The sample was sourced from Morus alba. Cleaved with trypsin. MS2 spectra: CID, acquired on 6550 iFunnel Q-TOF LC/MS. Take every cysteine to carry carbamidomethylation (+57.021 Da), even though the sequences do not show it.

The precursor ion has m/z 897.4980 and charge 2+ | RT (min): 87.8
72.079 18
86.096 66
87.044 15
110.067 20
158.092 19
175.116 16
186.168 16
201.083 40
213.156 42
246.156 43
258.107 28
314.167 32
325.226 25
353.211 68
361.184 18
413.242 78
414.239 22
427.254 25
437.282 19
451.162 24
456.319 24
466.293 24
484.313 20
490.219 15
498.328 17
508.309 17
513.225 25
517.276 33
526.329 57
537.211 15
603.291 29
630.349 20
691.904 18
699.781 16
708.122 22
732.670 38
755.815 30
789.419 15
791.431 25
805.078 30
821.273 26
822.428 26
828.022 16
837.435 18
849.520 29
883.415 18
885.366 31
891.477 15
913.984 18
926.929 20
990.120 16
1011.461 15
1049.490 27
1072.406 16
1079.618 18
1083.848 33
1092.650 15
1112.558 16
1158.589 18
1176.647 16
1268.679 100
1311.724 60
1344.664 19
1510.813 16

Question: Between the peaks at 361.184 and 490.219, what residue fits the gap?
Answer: Spacing 129.035 -> glutamate (E), residue mass 129.043.

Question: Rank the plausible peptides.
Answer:
* LVAELPEGGVLLLEN[Deamidated]AR - 0.90

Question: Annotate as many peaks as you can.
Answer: {"72.079": "immonium V", "86.096": "immonium L/I", "158.092": "y1-NH3", "175.116": "y1", "213.156": "b2", "246.156": "y2", "361.184": "y3", "413.242": "b4", "490.219": "y4", "498.328": "a5", "508.309": "b5-H2O", "526.329": "b5", "791.431": "y15(2+)", "1268.679": "y12", "1510.813": "y14"}

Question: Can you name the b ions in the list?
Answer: b2, b4 and b5.

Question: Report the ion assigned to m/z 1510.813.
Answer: m/z 1510.813, ion y14, the last 14 residues (ELPEGGVLLLENAR), charge 1+.